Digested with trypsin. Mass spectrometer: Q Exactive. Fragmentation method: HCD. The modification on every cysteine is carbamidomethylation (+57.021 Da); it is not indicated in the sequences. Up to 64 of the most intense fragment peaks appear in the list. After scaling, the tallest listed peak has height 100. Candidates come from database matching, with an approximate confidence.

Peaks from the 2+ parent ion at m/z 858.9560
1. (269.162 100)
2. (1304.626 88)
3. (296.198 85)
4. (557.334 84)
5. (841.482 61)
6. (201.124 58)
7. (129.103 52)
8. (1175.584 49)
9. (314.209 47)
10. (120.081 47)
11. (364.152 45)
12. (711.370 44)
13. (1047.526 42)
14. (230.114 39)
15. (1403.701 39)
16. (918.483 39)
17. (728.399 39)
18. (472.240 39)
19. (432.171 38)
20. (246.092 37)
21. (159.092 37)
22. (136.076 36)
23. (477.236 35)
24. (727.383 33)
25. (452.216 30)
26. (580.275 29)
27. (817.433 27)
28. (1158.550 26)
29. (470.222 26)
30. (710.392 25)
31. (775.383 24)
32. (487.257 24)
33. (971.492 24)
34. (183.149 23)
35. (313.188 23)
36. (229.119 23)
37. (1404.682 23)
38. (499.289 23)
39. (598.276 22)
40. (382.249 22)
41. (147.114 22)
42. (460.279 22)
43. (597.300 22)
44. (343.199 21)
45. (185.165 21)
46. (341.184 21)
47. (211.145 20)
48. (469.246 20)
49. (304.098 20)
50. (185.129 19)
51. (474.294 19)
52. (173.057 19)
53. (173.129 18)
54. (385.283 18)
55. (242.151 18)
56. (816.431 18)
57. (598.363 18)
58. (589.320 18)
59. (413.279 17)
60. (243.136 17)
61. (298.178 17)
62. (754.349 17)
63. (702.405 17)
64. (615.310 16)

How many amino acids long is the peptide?
15 residues long.

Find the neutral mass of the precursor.
Take the m/z, subtract 1.00728, multiply what remains by 2, and you get 1715.897 Da.

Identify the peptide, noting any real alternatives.
LSIVEQETDIEALEK (99%)

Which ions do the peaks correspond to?
129.103,y1-H2O
147.114,y1
173.129,a2
201.124,b2
296.198,b3-H2O
314.209,b3
385.283,a4
413.279,b4
460.279,y4
589.320,y5
702.405,y6
817.433,y7
918.483,y8
1047.526,y9
1158.550,y10-NH3
1175.584,y10
1304.626,y11
1403.701,y12

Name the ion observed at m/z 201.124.
That's b2 at m/z 201.124, in other words the first 2 residues (LS), charge 1+.